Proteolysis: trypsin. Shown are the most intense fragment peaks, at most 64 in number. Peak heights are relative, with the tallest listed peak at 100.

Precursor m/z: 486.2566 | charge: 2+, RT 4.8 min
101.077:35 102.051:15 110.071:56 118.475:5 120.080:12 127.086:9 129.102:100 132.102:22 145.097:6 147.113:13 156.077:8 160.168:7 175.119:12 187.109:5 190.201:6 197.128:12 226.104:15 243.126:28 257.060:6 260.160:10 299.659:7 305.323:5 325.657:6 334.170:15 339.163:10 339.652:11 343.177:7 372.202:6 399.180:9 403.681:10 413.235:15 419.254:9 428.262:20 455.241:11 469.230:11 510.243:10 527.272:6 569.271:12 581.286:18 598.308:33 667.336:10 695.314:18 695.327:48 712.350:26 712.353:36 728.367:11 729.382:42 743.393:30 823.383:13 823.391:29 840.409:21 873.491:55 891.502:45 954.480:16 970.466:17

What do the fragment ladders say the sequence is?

The precursor's neutral mass is 970.499 Da, given m/z 486.2566 and charge 2+.

b series from the N-terminal end, starting value H+ (1.007):
b 413.235: +412.228 = residues left unassigned
b 527.272: +114.037 = N
b 598.308: +71.036 = A
b 712.353: +114.045 = N
b 840.409: +128.056 = Q
Whole peptide (MH+, less water) minus the last b ion: 113.09 = L/I

These singly charged ions give only part of the sequence: (412.228 Da)NANQL. Read L as L or I.

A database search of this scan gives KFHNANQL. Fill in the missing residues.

412.228: KFH, 412.222 by calculation
Its calculated mass is 970.498 Da, and the precursor gives 970.499.

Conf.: very high, 98%
Assigned peaks: {"110.071": "imm(H)", "695.327": "b6-NH3", "712.353": "b6", "598.308": "b5", "132.102": "y1", "840.409": "b7", "581.286": "b5-NH3", "413.235": "b3", "823.383": "b7-NH3", "120.080": "imm(F)", "260.160": "y2", "510.243": "b4-NH3", "399.180": "internal-FHN", "299.659": "b5++", "527.272": "b4"}